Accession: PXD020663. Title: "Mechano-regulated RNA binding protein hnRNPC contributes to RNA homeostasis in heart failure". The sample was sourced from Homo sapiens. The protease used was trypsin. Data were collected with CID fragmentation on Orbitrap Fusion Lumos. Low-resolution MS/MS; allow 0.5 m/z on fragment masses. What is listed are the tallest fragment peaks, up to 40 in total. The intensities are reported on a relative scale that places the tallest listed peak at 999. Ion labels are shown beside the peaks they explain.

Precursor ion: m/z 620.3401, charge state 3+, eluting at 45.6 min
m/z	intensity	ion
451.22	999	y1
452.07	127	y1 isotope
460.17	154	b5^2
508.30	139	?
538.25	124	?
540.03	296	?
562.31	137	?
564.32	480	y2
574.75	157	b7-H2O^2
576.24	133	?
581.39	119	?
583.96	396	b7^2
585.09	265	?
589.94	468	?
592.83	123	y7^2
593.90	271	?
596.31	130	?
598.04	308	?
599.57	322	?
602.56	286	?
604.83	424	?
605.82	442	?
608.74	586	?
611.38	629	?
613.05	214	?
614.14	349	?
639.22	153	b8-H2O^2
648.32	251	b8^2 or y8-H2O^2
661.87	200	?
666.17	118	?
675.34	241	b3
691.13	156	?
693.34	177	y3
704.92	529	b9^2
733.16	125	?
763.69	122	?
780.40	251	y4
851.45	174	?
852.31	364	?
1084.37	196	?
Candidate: K[TMTpro]LEDEC[Carbamidomethyl]SELK[TMTpro] [more likely than not, 70%]; alternatively [TMTpro]-KLEDEC[Carbamidomethyl]SELK[TMTpro] [less likely, 20%]
The site of the modification is ambiguous.
Precursor neutral mass: 1857.998 Da